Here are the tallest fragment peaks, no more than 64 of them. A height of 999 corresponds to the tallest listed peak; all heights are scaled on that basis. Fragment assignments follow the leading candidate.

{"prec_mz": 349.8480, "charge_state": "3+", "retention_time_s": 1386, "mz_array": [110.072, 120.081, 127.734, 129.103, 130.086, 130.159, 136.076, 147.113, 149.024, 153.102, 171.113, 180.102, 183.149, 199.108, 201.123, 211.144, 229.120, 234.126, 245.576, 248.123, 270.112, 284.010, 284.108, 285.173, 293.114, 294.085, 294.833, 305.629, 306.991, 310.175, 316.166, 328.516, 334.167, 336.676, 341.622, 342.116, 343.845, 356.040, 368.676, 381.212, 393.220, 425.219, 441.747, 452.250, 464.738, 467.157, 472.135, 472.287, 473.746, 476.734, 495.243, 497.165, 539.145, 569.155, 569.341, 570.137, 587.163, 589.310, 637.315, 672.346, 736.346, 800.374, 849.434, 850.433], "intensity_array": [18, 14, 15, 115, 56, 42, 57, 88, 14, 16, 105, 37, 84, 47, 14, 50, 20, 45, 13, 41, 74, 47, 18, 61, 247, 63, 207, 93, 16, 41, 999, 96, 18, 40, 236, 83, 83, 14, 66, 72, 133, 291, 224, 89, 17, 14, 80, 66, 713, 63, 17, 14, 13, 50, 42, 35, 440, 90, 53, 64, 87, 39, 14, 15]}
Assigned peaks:
ion	m/z
y1 +K	147.113
y2 +Y	310.175
y3 +A	381.212
y4 +A	452.250
y5 +H	589.310
y6 +M[Oxidation]	736.346
y6^2	368.676
y7 +L	849.434
y7^2	425.219
y8^2 +P	473.746
y8^3	316.166
b2 +TP	199.108
b6^2	334.167
y1-H2O	129.103
y1-NH3	130.086
y6-CH4SO	672.346
y6-CH4SO^2	336.676
y7-CH4SO^2	393.220
y8-CH4SO^2	441.747
a2	171.113
precursor-CH4SO^3	328.516
precursor-H2O^3	343.845
PLM[Oxidation]H internal	495.243
PLM[Oxidation]HAA internal	637.315
imm(H)	110.072
imm(Y)	136.076
Match: TPLM[Oxidation]HAAYK
Probability: 99%
Elemental formula: C47H74N12O13S
Monoisotopic mass: 1046.5219 Da
Precursor error: +0.3 ppm
Share of listed intensity explained: 60%
Backbone bonds with an ion: 8 of 8
Protein match: Ankyrin repeat and MYND domain-containing protein 2 (ANKMY2, Q8IV38)
Precursor neutral mass: 1046.522 Da
Order not shown by the fragments: none

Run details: Sampled organism(s): Homo sapiens. Fragmented using HCD.